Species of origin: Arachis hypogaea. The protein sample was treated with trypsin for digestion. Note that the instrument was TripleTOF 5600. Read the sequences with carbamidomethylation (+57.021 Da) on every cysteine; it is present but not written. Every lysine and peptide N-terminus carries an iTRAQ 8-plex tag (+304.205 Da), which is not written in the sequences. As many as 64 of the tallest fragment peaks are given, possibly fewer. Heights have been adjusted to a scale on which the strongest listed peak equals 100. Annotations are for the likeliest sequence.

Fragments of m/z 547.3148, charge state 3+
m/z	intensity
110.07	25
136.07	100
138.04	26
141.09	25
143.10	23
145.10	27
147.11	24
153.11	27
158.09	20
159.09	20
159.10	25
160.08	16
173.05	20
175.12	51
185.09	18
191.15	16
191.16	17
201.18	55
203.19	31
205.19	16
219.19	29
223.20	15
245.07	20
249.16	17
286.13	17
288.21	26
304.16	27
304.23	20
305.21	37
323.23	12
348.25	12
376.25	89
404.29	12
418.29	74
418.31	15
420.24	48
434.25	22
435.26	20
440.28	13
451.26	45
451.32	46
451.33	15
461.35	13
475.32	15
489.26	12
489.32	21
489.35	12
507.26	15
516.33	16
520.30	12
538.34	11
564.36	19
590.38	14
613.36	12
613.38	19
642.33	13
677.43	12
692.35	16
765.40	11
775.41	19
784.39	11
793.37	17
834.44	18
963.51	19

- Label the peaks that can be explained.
  175.12 is y1 +R; 288.21 is y2 +L; 451.26 is y3 +Y; 564.36 is y4 +I; 677.43 is y5 +L; 376.25 is b1 +A; 590.38 is b3 +LT; 834.44 is b5 +ED; 963.51 is b6 +E; 158.09 is y1-NH3; 434.25 is y3-NH3; 348.25 is a1; 136.07 is immonium Y; 305.21 is intact tag

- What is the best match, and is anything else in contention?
  ALTEDELIYLR
Match confidence: almost certain, 99%